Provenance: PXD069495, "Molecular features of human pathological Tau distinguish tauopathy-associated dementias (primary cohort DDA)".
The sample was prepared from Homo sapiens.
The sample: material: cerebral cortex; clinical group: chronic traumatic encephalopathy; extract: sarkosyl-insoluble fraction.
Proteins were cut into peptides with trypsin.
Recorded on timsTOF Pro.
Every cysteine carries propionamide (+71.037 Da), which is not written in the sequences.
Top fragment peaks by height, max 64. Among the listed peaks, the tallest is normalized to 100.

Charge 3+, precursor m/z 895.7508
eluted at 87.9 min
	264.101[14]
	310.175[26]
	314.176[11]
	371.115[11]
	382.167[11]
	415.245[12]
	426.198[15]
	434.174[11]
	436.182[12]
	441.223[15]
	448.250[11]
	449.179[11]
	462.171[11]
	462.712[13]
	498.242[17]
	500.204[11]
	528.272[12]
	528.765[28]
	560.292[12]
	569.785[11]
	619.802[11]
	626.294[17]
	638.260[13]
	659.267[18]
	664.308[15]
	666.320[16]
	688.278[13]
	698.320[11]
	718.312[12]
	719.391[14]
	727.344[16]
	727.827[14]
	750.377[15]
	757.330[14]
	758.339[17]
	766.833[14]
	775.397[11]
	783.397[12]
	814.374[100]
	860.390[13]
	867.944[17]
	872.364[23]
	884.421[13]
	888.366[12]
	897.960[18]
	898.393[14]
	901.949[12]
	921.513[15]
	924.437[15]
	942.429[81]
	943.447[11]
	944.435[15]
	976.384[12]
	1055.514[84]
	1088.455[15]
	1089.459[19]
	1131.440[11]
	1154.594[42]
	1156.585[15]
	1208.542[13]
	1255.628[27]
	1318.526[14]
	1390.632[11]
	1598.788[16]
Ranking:
#1 SAM(+15.99)GAGFCYINDLTVIQSTQGMYK: confident, 99%
Mods: oxidation on M3
Theoretical neutral mass: 2684.2284 Da
Mass error: +0.8 ppm
Explained intensity: 46%
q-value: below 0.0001
Protein match: Glucose 1,6-bisphosphate synthase (PGM2L1, Q6PCE3)
Location: 74-97
Precursor neutral mass: 2684.231 Da
Stretches of unproven order: S1-A5, G6-F7, C8-I10, N11-L13, Y23-K24
Peak identities:
mz,ion
310.175,y2
434.174,b5
441.223,y3
462.712,y8-H2O++
498.242,y4
528.272,y9++
619.802,y11-NH3++
626.294,y5
638.260,b7
727.344,y6
814.374,y7
924.437,y8-H2O
942.429,y8
1055.514,y9
1088.455,b10
1089.459,b10 M+1
1154.594,y10
1255.628,y11